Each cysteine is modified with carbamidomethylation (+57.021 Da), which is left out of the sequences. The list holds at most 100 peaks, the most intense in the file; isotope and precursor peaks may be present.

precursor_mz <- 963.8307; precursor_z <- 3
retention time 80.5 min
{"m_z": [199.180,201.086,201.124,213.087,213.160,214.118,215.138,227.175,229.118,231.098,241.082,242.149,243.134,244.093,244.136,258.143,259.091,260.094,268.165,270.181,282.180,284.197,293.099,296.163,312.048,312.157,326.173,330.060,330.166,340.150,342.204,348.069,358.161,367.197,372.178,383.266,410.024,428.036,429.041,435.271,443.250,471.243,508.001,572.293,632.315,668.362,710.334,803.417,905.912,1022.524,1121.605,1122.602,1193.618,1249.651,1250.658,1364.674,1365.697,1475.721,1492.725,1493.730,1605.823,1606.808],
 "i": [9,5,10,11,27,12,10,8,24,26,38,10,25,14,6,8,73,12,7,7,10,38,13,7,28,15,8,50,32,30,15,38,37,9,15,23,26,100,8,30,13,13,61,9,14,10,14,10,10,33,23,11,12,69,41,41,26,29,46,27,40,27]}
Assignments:
435.27	y(3)
1022.52	y(8)
1121.61	y(9)
1249.65	y(11)
1364.67	y(12)
1492.73	y(13)
1605.82	y(14)
803.42	y(14)^2
259.09	b(2)
358.16	b(3)
471.24	b(4)
1475.72	y(13)-17
241.08	b(2)-18
340.15	b(3)-18
231.10	a(2)
330.17	a(3)
443.25	a(4)
199.18	int. LL-28
201.12	int. VT
213.16	int. VI
215.14	int. LT
227.18	int. LL
229.12	int. EV
242.15	int. IQ
243.13	int. IE
244.09	int. QD
258.14	int. KE
342.20	int. EVI
372.18	int. IEE
244.14	int. IE 13C
260.09	b(2) 13C
1122.60	y(9) 13C
1250.66	y(11) 13C
1493.73	y(13) 13C
Peptide call: EEVIEELTDLLIQDGAVTNKEDFIR, probable
Modifications: none
Chemical formula: C126H205N31O46
Calculated mass: 2888.4655 Da
Bond coverage: 10 of 24
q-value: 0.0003
Neutral mass: 2888.470 Da
Order not shown by the fragments: E5-L11, G15-A16, T18-D22, F23-R25

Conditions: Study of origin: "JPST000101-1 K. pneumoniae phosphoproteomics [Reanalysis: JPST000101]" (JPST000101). This sample is of Klebsiella pneumoniae origin. Sample details: extract: phosphopeptide enrichment. Cleavage enzyme: trypsin. Spectrometer: TripleTOF 5600.